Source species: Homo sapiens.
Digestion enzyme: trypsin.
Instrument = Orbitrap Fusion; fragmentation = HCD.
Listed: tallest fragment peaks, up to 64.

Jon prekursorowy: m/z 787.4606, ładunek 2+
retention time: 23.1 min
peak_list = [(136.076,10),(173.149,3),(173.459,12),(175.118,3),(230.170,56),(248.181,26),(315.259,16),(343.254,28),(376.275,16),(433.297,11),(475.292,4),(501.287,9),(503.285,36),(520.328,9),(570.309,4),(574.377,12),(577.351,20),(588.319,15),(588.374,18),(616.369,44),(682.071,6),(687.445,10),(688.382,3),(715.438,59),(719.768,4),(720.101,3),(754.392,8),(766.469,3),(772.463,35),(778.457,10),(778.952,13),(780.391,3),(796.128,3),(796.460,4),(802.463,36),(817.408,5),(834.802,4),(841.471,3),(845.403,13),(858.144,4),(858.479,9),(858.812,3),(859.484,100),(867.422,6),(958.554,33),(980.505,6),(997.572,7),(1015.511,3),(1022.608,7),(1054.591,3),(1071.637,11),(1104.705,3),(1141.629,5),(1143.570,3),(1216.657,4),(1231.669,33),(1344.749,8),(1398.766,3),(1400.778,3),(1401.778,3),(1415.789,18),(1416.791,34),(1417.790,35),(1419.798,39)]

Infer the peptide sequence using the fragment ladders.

The neutral mass of the precursor (m/z 787.4606, 2+) is 1572.907 Da.

y ladder (C-terminus first), start = water + proton (19.018):
y1 376.275: +357.257 = K(+229.16)
y2 433.297: +57.022 = G
y3 520.328: +87.031 = S
y4 577.351: +57.023 = G
y6 802.463: +225.112 = maybe P + Q; order not shown
y7 859.484: +57.021 = G
y8 958.554: +99.070 = V
y9 1071.637: +113.083 = L/I
y10 1231.669: +160.032 = C(+57.02)
From the end of the y ladder to the whole peptide (MH+): 342.24 = L/I with the terminal +229.16

Stepping through the b ions from the N-terminus, beginning from a proton (1.007):
b1 343.254: +342.247 = L/I with the terminal +229.16
b2 503.285: +160.031 = C(+57.02)
b3 616.369: +113.084 = L/I
b4 715.438: +99.069 = V
b5 772.463: +57.025 = G
b7 997.572: +225.109 = maybe P + Q; order not shown
b8 1054.591: +57.019 = G
b9 1141.629: +87.038 = S
Last b -> MH+ - H2O (whole peptide): 414.27 = maybe G + K(+229.16); order not shown

Reading, N- to C-terminus: (+229.16)-LC(+57.02)LVG[225.109 Da]GSGK(+229.16) (unresolved stretches are given as masses). Any L could be I.

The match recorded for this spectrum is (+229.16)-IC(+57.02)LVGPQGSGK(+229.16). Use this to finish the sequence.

PQ accounts for the 225.109 gap (calc. 225.111).
The peptide's calculated mass is 1572.906 Da.

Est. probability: 99%
Interpreted peaks: y1 at 376.275 | y2 at 433.297 | y3 at 520.328 | y4 at 577.351 | y6 at 802.463 | y7 at 859.484 | y8 at 958.554 | y9 at 1071.637 | y10 at 1231.669 | b1 at 343.254 | b2 at 503.285 | b3 at 616.369 | b4 at 715.438 | b5 at 772.463 | b7 at 997.572 | b8 at 1054.591 | b9 at 1141.629 | y5-NH3 at 688.382 | y7-H2O at 841.471 | a1 at 315.259 | a2 at 475.292 | a3 at 588.374 | a4 at 687.445 | prec-H2O^2+ at 778.457 | prec-NH3^2+ at 778.952 | tag ion at 230.170